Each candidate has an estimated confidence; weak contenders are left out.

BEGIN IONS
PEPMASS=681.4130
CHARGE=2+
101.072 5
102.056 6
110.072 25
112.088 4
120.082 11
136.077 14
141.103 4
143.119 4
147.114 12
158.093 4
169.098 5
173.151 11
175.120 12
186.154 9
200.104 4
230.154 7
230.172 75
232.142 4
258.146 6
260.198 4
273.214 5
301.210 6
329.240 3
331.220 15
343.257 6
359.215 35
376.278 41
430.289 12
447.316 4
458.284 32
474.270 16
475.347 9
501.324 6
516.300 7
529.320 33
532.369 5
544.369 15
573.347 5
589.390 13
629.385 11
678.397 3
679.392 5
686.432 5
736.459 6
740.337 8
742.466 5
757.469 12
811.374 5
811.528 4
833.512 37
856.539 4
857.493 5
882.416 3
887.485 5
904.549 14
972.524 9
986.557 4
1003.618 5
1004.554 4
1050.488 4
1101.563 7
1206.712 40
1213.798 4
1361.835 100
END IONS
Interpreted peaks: [(102.06, "immonium E"), (120.08, "immonium F"), (230.17, "cleaved tag"), (331.22, "a1"), (359.22, "b1"), (376.28, "y1"), (430.29, "a2"), (458.28, "b2"), (475.35, "y2"), (501.32, "a3"), (529.32, "b3"), (532.37, "y3"), (589.39, "y4"), (736.46, "y5"), (833.51, "y6"), (887.49, "b7"), (904.55, "y7"), (986.56, "b8"), (1003.62, "y8"), (1361.84, "precursor")]
Assignment: [+229.1629]-EVAPFGGVK[+229.1629]
Probability correct: 99%
Lower-ranked matches: none
Modifications: a TMT 6/10/11-plex tag on the N-terminus and a TMT 6/10/11-plex tag on K9
Molecular formula: C58[13C]8H106N12[15N]2O16
Calculated mass: 1360.8120 Da
Cleavages seen: 8 of 8
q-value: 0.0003
Order taken from the database: none

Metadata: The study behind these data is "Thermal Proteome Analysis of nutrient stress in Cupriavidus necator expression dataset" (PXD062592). The specimen is from Cupriavidus necator H16. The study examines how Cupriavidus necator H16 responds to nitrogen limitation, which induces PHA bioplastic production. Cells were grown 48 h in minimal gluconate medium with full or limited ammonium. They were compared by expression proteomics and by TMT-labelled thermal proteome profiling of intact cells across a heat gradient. Experimental condition: strain: H16; material: cells. The protease here was trypsin. Spectra from Q Exactive. Fragments with a clear isotope pattern were recalculated as singly charged ions.